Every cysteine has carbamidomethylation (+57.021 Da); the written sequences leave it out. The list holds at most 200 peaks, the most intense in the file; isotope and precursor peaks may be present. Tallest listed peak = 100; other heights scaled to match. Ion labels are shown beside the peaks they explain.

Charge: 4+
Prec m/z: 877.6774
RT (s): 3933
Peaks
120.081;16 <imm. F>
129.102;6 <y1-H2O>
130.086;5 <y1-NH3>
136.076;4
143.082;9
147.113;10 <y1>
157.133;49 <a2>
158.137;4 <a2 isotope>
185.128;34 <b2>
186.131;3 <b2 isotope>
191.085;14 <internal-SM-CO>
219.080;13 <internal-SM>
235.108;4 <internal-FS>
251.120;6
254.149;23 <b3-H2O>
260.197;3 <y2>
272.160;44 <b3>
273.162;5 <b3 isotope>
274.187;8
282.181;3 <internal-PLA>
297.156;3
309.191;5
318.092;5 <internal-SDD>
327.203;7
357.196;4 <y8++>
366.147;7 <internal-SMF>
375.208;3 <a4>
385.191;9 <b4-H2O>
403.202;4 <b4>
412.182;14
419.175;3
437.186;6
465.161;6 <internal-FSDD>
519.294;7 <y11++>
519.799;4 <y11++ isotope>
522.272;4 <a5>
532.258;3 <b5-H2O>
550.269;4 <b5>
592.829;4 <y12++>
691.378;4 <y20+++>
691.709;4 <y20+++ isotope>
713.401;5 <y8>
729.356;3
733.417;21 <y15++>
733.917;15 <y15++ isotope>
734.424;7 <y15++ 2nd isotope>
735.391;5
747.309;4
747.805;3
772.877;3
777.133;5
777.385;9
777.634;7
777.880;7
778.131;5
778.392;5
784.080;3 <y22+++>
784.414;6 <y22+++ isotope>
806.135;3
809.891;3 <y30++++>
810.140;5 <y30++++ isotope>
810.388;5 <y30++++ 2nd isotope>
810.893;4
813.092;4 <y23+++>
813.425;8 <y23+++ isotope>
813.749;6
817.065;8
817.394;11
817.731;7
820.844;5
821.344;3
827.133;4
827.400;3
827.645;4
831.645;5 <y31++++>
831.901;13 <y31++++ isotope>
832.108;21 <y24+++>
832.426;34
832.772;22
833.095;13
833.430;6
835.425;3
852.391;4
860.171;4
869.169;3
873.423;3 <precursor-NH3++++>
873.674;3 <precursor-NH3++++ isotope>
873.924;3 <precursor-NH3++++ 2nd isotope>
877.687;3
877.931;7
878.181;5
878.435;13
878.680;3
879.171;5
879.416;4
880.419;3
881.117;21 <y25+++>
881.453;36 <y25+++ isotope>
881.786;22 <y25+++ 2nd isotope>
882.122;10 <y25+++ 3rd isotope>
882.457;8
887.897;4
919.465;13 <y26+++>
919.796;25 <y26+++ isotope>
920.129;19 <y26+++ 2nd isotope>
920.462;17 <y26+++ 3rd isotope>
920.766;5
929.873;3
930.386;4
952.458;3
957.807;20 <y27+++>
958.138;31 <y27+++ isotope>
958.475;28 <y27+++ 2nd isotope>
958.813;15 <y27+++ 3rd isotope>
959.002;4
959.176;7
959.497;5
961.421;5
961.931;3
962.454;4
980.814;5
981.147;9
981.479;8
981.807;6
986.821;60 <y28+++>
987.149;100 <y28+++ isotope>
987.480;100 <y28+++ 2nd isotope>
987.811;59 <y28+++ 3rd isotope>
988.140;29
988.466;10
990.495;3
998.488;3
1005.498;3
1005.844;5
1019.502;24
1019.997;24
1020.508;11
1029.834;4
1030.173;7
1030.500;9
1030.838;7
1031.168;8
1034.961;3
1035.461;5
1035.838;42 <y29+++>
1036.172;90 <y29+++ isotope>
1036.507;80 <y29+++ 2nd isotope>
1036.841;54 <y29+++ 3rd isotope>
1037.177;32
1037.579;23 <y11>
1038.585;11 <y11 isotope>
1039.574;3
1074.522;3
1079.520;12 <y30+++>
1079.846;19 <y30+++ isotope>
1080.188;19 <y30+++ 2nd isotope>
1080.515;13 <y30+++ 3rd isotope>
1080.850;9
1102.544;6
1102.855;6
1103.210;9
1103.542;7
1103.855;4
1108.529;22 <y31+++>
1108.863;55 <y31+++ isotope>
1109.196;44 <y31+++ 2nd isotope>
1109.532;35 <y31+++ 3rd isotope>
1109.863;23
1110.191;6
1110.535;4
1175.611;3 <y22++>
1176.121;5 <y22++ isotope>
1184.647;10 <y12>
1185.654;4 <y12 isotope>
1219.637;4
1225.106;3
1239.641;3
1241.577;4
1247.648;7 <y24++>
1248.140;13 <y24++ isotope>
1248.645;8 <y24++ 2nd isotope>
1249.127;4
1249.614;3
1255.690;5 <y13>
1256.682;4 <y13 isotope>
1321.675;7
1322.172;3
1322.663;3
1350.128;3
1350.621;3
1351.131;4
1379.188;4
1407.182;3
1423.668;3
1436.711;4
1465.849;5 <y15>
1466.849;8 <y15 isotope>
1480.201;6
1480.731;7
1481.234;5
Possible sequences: {"ALSMFSDDFGSFMRPHSEPLAFPARPGGAGNIK": "99%"}
Modifications: none; Elemental formula: C157H235N43O45S2; Calculated mass: 3506.6864 Da; Mass error: -1.7 ppm; Bond coverage: 18 of 32; Protein: Heat shock protein beta-7 (HSPB7, Q9UBY9); Taxon: Homo sapiens; Order taken from the database: A1-L2, F12-M13, R14-E18, P19-L20, P23-R25, P26-N31

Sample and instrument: Sample organism: Homo sapiens. Digestion was done with trypsin. The experiment used HCD for fragmentation.